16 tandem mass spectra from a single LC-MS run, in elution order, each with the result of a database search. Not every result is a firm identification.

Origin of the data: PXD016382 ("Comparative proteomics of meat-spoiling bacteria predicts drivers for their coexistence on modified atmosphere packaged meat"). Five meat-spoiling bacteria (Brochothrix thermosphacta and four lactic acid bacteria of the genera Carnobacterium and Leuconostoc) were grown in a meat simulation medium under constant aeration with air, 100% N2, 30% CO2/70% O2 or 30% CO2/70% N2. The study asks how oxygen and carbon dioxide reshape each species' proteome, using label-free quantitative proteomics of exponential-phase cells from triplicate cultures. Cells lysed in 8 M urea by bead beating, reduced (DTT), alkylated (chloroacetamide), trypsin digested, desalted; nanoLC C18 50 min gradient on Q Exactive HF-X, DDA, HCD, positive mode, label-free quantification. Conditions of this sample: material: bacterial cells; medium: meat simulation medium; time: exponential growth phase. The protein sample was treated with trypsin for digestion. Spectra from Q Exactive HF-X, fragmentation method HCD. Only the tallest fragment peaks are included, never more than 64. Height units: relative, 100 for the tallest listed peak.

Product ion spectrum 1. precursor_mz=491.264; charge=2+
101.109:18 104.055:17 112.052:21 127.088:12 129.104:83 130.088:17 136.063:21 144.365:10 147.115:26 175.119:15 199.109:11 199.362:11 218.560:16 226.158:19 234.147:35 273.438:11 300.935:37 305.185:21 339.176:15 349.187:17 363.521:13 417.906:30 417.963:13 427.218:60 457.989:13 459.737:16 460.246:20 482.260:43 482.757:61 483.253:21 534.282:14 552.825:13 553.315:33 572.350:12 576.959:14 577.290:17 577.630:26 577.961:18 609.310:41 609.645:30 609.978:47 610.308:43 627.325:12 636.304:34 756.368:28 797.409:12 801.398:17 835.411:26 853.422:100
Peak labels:
147.115  y1
234.147  y2
305.185  y3
627.325  y6
756.368  y7
853.422  y8
427.218  y8(2+)
226.158  b2
483.253  b4
339.176  b6(2+)
835.411  b8
129.104  y1-H2O
130.088  y1-NH3
609.310  y6-H2O
610.308  y6-NH3
101.109  a1
482.260  precursor-H2O(2+)
482.757  precursor-NH3(2+)
Proposed sequence: KPEQGHASK
Confidence: 99%
Not ruled out: none found
Calculated mass: 980.5039 Da; Order taken from the database: G5-H6

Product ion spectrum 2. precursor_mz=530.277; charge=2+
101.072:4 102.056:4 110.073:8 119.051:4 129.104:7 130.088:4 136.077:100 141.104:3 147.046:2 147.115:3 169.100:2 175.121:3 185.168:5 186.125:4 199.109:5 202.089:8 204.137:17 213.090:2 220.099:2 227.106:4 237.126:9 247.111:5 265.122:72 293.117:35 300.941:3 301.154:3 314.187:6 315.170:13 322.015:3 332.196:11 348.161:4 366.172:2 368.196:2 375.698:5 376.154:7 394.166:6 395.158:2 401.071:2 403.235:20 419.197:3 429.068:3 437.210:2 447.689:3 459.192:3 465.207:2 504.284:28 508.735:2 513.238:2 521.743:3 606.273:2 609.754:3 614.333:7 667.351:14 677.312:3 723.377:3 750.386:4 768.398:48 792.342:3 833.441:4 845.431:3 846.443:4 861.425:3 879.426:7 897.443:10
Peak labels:
147.115  y1
204.137  y2
833.441  y8
227.106  b2
513.238  b5
129.104  y1-H2O
130.088  y1-NH3
186.125  y2-H2O
199.109  a2
101.072  immonium Q
102.056  immonium E
Proposed sequence: PEASQIETGK
Confidence: 35%
Not ruled out: none found

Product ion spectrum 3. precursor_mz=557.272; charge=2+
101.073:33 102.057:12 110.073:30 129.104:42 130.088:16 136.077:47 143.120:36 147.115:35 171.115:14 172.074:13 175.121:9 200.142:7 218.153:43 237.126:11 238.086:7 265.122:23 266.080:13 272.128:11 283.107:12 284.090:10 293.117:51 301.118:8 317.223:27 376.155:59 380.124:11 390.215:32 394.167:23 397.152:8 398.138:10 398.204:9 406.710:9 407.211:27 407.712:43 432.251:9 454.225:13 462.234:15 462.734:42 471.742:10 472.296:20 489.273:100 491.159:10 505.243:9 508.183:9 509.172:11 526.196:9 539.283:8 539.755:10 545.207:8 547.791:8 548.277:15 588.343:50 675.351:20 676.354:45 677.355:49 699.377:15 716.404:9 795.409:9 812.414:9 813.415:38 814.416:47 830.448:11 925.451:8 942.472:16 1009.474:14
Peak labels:
147.115  y1
218.153  y2
317.223  y3
432.251  y4
489.273  y5
588.343  y6
716.404  y7
813.415  y8
407.211  y8(2+)
942.472  y9
172.074  b2
301.118  b3
398.138  b4
526.196  b5
129.104  y1-H2O
130.088  y1-NH3
200.142  y2-H2O
699.377  y7-NH3
795.409  y8-H2O
462.734  y9-H2O(2+)
283.107  b3-H2O
284.090  b3-NH3
380.124  b4-H2O
508.183  b5-H2O
509.172  b5-NH3
272.128  internal VGD
101.073  immonium Q
102.057  immonium E
Proposed sequence: NGEN(-17.03)QVGDVAK
Confidence: 65%
Not ruled out: NGENQ(-17.03)VGDVAK (10%)
These differ only in where the modification sits.

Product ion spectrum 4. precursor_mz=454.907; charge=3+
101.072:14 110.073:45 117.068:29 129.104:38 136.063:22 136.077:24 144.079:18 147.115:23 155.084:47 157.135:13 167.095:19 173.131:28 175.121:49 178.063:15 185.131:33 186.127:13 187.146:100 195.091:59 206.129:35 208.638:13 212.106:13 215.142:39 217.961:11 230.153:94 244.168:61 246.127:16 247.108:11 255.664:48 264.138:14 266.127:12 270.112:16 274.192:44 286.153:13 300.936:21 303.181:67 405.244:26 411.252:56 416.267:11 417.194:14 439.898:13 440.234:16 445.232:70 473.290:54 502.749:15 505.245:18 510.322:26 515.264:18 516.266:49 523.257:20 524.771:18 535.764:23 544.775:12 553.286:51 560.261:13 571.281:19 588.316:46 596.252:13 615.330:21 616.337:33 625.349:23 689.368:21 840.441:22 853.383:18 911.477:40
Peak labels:
175.121  y1
274.192  y2
411.252  y3
206.129  y3(2+)
510.322  y4
255.664  y4(2+)
625.349  y5
840.441  y7
911.477  y8
524.771  y9(2+)
553.286  y10(2+)
853.383  b8
516.266  y9-NH3(2+)
544.775  y10-NH3(2+)
117.068  a1
230.153  a2
266.127  internal GHA
110.073  immonium H
Proposed sequence: (+57.02)-SIGHANTDVHVR
Confidence: 70%
Not ruled out: none found

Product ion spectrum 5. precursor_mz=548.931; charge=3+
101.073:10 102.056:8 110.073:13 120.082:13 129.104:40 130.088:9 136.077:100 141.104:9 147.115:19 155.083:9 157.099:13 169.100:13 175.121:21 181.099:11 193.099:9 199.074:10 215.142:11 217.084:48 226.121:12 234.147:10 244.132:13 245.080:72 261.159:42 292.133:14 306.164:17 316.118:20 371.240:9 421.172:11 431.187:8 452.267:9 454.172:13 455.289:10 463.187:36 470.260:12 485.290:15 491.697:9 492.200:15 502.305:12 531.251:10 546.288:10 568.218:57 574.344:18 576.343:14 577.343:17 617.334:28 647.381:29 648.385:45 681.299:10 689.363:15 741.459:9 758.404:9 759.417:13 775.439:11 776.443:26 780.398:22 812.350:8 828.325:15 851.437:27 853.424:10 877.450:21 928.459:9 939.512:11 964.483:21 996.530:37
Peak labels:
175.121  y1
574.344  y5
689.363  y6
877.450  y8
964.483  y9
454.172  b4
568.218  b5
681.299  b6
101.073  immonium Q
110.073  immonium H
Proposed sequence: HN(+0.98)SNNLSSTDSQALR
Confidence: 55%
Not ruled out: HNSN(+0.98)NLSSTDSQALR (25%)
These differ only in where the modification sits.

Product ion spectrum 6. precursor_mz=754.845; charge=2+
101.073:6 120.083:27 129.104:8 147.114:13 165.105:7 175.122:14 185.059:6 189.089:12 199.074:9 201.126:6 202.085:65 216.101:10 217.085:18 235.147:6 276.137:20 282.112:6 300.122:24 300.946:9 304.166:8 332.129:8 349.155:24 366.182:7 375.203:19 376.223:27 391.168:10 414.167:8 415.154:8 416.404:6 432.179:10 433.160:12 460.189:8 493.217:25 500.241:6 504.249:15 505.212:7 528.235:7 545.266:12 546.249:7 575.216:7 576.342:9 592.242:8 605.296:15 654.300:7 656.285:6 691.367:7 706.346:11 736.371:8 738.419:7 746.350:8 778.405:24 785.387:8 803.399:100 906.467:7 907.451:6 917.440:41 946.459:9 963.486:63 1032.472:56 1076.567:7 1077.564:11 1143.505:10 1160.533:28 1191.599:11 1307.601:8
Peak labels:
175.122  y1
304.166  y2
375.203  y3
504.249  y4
605.296  y5
706.346  y6
803.399  y7
917.440  y8
1032.472  y9
1160.533  y10
1307.601  y11
654.300  y11(2+)
202.085  b2
349.155  b3
592.242  b5
785.387  y7-H2O
1143.505  y10-NH3
185.059  b2-NH3
332.129  b3-NH3
460.189  b4-NH3
575.216  b5-NH3
276.137  internal FQ
391.168  internal FQD
500.241  internal PTTEA
505.212  internal NFQD
101.073  immonium Q
120.083  immonium F
Proposed sequence: SNFQDNPTTEAER
Confidence: 99%
Not ruled out: none found
Calculated mass: 1507.6539 Da; From protein: dextransucrase (KIJ07_01180, A0ABS7V231); Position in protein: 901-913; Order taken from the database: S1-N2

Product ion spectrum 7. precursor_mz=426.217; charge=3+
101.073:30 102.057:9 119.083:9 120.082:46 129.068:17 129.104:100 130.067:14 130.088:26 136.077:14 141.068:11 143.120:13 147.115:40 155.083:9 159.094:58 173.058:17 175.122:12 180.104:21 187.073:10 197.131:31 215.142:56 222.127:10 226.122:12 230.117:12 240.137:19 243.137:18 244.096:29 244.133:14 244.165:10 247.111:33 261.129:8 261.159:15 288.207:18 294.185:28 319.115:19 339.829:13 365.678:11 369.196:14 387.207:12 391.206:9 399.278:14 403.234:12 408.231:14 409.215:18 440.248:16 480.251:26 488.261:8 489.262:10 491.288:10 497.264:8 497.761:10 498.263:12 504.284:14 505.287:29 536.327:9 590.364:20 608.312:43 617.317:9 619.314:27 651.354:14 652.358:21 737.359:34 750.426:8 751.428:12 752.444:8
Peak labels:
147.115  y1
504.284  y5
619.314  y6
243.137  b2
130.088  y1-NH3
244.133  y2-H2O
365.678  y7-NH3(2+)
102.057  a1
215.142  a2
101.073  immonium Q
159.094  immonium W
Proposed sequence: ELWTQN(+0.98)GKGDK
Confidence: 35%
Not ruled out: none found

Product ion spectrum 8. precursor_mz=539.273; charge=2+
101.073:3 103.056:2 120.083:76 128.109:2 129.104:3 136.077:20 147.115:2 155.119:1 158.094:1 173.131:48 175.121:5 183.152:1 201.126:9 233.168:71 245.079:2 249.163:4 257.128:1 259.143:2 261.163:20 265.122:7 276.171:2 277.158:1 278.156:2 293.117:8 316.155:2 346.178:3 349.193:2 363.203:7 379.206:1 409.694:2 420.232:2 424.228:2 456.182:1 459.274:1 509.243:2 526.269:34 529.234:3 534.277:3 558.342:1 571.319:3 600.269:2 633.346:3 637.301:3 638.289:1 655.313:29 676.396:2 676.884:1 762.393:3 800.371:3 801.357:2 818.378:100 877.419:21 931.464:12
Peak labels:
147.115  y1
278.156  y2
349.193  y3
420.232  y4
534.277  y5
633.346  y6
762.393  y7
877.419  y8
201.126  b2
316.155  b3
129.104  y1-H2O
173.131  a2
Proposed sequence: TVDEVNAAMK
Confidence: 99%
Not ruled out: none found
Calculated mass: 1076.5172 Da; Order taken from the database: T1-V2

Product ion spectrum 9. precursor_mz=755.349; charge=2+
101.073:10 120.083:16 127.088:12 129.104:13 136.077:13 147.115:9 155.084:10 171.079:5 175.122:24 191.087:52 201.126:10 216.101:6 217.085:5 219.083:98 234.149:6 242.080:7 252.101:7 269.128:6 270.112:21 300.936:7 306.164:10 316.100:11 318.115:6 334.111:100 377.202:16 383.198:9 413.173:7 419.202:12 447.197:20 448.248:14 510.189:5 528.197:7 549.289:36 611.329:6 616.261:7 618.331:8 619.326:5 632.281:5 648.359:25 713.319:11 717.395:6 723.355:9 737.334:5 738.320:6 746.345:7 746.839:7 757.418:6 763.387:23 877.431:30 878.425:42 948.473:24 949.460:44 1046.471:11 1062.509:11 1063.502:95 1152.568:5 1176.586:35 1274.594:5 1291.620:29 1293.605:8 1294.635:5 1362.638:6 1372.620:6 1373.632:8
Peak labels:
175.122  y1
306.164  y2
377.202  y3
549.289  y5
648.359  y6
763.387  y7
878.425  y8
949.460  y9
1063.502  y10
1176.586  y11
1291.620  y12
219.083  b2
334.111  b3
447.197  b4
632.281  b6
1046.471  y10-NH3
1274.594  y12-NH3
155.084  b2-CH4SO
270.112  b3-CH4SO
316.100  b3-H2O
383.198  b4-CH4SO
191.087  a2
419.202  a4
746.345  precursor-H2O(2+)
746.839  precursor-NH3(2+)
201.126  internal VT
Proposed sequence: M(+15.99)ADLNAN(+0.98)DVTAAMR
Confidence: 85%
Not ruled out: M(+15.99)ADLN(+0.98)ANDVTAAMR (10%)
These differ only in where the modification sits.
Calculated mass: 1508.6599 Da; From protein: Large ribosomal subunit protein uL11 (rplK, A0A9Q3XTG7); Position in protein: 111-124; Order taken from the database: M1-A2, T10-A11

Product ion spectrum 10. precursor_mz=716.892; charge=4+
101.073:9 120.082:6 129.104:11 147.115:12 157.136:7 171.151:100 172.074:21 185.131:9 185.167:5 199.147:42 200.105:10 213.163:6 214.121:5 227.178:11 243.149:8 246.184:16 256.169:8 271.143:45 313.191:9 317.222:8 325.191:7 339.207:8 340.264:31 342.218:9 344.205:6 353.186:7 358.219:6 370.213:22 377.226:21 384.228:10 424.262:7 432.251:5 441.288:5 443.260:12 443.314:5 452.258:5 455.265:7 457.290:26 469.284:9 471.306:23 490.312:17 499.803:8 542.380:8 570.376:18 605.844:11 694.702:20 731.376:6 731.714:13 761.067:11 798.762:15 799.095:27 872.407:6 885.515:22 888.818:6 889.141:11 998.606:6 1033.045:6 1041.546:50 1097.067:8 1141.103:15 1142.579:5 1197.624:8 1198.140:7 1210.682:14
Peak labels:
147.115  y1
317.222  y3
432.251  y4
885.515  y8
443.260  y8(2+)
998.606  y9
499.803  y9(2+)
1210.682  y11
605.844  y11(2+)
1041.546  y19(2+)
694.702  y19(3+)
1141.103  y21(2+)
761.067  y21(3+)
798.762  y22(3+)
199.147  b2
256.169  b3
370.213  b4
469.284  b5
129.104  y1-H2O
1033.045  y19-NH3(2+)
1097.067  y20-NH3(2+)
353.186  b4-NH3
452.258  b5-NH3
171.151  a2
342.218  a4
441.288  a5
157.136  internal IA-CO
172.074  internal GN
185.131  internal IA
185.167  internal VI-CO
200.105  internal AQ
213.163  internal VI
214.121  internal NV
271.143  internal VGN
313.191  internal IAQ
384.228  internal GNVI
101.073  immonium Q
799.095  y22(3+) 13C
Proposed sequence: VVGNVIAQPEADKETTPDIPKLDDVAK as its M+2 isotope
Confidence: 85%
Not ruled out: none found
Calculated mass: 2861.5022 Da; From protein: DNA-directed RNA polymerase subunit beta' (rpoC, A0A9Q3SUC4); Position in protein: 1190-1216; Order taken from the database: A7-Q8, P9-T16, P17-D18, P20-D23, V25-A26

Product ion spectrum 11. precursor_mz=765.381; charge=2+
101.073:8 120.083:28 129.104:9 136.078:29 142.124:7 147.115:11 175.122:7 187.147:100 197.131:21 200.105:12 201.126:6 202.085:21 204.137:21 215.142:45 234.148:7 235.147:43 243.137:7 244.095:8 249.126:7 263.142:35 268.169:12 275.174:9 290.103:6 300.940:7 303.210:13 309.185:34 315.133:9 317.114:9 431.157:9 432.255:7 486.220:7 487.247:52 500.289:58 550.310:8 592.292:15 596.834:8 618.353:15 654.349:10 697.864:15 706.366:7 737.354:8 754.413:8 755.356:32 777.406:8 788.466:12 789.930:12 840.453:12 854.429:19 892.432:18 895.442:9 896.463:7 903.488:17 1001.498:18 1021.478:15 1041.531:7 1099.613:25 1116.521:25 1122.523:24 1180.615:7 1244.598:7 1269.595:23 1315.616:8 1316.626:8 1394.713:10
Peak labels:
175.122  y1
592.292  y4
755.356  y5
854.429  y6
1001.498  y7
1116.521  y8
1244.598  y9
1315.616  y10
215.142  b2
487.247  y3-H2O
737.354  y5-H2O
197.131  b2-H2O
268.169  b3-H2O
187.147  a2
315.133  internal AQD
101.073  immonium Q
120.083  immonium F
136.078  immonium Y
1316.626  y10 13C
Proposed sequence: LTAQDFVYSW(+15.99)QR
Confidence: 70%
Not ruled out: none found

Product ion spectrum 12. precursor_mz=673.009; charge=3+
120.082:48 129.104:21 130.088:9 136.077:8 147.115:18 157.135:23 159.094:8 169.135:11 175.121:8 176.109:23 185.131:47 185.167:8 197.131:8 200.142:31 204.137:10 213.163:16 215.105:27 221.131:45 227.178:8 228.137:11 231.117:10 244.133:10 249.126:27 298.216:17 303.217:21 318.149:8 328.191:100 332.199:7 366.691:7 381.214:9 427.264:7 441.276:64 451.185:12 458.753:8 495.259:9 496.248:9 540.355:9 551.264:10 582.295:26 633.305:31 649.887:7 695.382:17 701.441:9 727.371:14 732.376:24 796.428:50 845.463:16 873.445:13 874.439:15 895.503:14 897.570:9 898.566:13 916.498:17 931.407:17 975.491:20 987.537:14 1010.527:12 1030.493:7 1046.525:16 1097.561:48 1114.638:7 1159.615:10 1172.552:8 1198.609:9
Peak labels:
147.115  y1
381.214  y3
496.248  y4
633.305  y5
732.376  y6
366.691  y6(2+)
845.463  y7
916.498  y8
458.753  y8(2+)
987.537  y9
873.445  y16(2+)
931.407  b9
1030.493  b10
551.264  b11(2+)
1172.552  b12
129.104  y1-H2O
130.088  y1-NH3
200.142  y2-H2O
1198.609  y11-NH3
244.133  a3
136.077  immonium Y
Proposed sequence: N(+0.98)GVDTDKAEVAALVHDYAK
Confidence: 95%
Not ruled out: none found
Calculated mass: 2015.9800 Da; Order taken from the database: N1-V3, D4-E9, Y17-A18

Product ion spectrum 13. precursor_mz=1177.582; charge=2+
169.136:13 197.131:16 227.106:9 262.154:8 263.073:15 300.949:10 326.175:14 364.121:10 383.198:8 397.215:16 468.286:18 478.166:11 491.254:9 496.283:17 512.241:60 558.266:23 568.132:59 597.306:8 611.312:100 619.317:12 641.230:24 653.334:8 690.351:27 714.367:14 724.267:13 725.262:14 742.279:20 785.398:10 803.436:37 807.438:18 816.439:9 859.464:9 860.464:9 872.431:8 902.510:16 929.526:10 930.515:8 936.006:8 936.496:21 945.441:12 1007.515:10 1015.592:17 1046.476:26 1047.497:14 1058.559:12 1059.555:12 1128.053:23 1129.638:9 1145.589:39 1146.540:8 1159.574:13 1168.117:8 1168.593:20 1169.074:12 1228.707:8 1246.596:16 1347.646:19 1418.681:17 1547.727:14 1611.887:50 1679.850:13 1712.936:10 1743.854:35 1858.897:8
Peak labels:
491.254  y4
619.317  y5
690.351  y6
803.436  y7
902.510  y8
1015.592  y9
1228.707  y11
1611.887  y15
1712.936  y16
263.073  b2
364.121  b3
478.166  b4
641.230  b5
742.279  b6
724.267  b6-H2O
725.262  b6-NH3
597.306  internal PSAQNV
Proposed sequence: M(+15.99)DTNYTPSAQNVLVLAQEQSK as its M+1 isotope
Confidence: 99%
Not ruled out: none found
Calculated mass: 2352.1267 Da; Order taken from the database: M1-D2, P7-Q10, N11-V12, E18-K21

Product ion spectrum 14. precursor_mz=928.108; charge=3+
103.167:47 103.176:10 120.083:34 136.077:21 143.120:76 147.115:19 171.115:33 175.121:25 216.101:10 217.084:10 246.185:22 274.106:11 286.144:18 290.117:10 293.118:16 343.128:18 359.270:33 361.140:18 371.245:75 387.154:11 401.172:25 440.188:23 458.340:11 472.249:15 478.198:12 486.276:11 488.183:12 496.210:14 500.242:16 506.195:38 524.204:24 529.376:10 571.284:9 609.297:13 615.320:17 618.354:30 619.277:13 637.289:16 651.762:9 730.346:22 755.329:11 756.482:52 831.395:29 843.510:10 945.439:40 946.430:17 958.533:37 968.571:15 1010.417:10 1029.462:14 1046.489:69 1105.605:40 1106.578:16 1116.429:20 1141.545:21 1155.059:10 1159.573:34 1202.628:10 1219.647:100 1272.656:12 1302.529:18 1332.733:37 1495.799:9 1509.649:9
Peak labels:
175.121  y1
371.245  y3
486.276  y4
615.320  y5
730.346  y6
831.395  y7
945.439  y8
1046.489  y9
1159.573  y10
1272.656  y11
1141.545  y19(2+)
171.115  b2
286.144  b3
401.172  b4
500.242  b5
1509.649  b13
755.329  b13(2+)
1029.462  y9-NH3
571.284  y10-H2O(2+)
143.120  a2
472.249  a5
136.077  immonium Y
Proposed sequence: GIDDVANM(+15.99)YHYDVLLTNTDEDPVR as its M+1 isotope
Confidence: 95%
Not ruled out: none found
Calculated mass: 2780.2599 Da; Order taken from the database: G1-I2, A6-V13, P22-V23

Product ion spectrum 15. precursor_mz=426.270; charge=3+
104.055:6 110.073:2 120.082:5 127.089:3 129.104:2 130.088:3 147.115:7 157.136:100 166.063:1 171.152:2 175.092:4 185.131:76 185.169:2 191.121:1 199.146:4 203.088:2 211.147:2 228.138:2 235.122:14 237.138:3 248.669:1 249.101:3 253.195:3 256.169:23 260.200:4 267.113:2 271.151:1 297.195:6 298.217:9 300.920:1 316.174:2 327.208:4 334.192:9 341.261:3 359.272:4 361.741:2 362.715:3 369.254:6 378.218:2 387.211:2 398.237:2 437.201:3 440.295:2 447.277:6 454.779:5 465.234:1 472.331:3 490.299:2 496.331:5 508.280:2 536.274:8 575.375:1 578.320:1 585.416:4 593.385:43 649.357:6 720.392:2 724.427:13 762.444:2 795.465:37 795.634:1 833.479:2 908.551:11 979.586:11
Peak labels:
147.115  y1
260.200  y2
359.272  y3
496.331  y4
248.669  y4(2+)
593.385  y5
297.195  y5(2+)
724.427  y6
362.715  y6(2+)
795.465  y7
398.237  y7(2+)
908.551  y8
454.779  y8(2+)
979.586  y9
490.299  y9(2+)
185.131  b2
298.217  b3
369.254  b4
129.104  y1-H2O
130.088  y1-NH3
341.261  y3-H2O
157.136  a2
175.092  internal AM-CO
203.088  internal AM
235.122  internal PH
237.138  internal HV
256.169  internal AIA
316.174  internal IAM
334.192  internal PHV
387.211  internal AIAM
437.201  internal AMPH
447.277  internal PHVI
465.234  internal MPHV
104.055  immonium M
110.073  immonium H
Proposed sequence: LAIAIAMPHVIK
Confidence: 99%
Not ruled out: none found
Calculated mass: 1275.7737 Da; From protein: Aldehyde-alcohol dehydrogenase (adhE, A0AB35G039); Position in protein: 779-790; Order taken from the database: L1-A2

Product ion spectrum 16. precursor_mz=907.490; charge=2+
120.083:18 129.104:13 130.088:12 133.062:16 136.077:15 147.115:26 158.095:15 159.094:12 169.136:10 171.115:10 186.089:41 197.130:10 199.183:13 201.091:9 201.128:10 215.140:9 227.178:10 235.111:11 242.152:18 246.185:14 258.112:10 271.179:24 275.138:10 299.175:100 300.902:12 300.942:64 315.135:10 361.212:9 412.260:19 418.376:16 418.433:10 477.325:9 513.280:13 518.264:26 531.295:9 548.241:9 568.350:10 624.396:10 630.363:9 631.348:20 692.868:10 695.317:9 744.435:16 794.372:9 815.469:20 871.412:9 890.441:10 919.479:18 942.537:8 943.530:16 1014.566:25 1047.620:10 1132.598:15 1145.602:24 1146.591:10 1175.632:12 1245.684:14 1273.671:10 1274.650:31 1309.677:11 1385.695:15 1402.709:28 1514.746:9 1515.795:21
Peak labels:
147.115  y1
518.264  y4
631.348  y5
744.435  y6
815.469  y7
943.530  y8
1014.566  y9
1145.602  y10
1274.650  y11
1402.709  y12
1515.795  y13
186.089  b2
299.175  b3
412.260  b4
129.104  y1-H2O
130.088  y1-NH3
1385.695  y12-NH3
158.095  a2
271.179  a3
199.183  internal LL-CO
227.178  internal LL
242.152  internal LQ
258.112  internal QE
Proposed sequence: NALLQEMAQALLN(+0.98)QQK
Confidence: 55%
Not ruled out: NALLQEMAQALLNQQ(+0.98)K (25%); NALLQEMAQALLNQ(+0.98)QK (20%)
These differ only in where the modification sits.